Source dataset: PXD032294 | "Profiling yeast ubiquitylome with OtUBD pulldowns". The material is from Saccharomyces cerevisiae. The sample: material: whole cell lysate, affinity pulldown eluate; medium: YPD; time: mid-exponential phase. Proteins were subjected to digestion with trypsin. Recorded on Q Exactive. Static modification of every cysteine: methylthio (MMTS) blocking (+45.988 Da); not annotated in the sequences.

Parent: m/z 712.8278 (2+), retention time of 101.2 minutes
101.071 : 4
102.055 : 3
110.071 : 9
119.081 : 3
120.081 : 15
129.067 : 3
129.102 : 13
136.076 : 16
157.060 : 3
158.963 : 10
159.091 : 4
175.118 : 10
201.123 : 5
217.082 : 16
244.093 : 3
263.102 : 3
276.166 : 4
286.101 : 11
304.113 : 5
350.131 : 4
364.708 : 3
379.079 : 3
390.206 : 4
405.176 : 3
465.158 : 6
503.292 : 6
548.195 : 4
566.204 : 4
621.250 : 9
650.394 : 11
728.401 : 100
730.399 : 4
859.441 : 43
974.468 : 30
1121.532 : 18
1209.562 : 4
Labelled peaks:
175.12	y1
276.17	y2
390.21	y3
503.29	y4
728.40	y6
364.71	y6²⁺
859.44	y7
974.47	y8
1121.53	y9
217.08	b2
304.11	b3
566.20	b5
286.10	b3-H2O
548.20	b5-H2O
263.10	int. FD
350.13	int. N[Deamidated]SF
465.16	int. N[Deamidated]SFD
101.07	imm Q
120.08	imm F
Top hit: TN[Deamidated]SFDMPQLNTR
Assignment confidence: very strong
Modifications: deamidation on N2
Error: +0.6 ppm
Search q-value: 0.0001
Taxon: Saccharomyces cerevisiae
Residues the ladder does not order: T1-N2, P7-Q8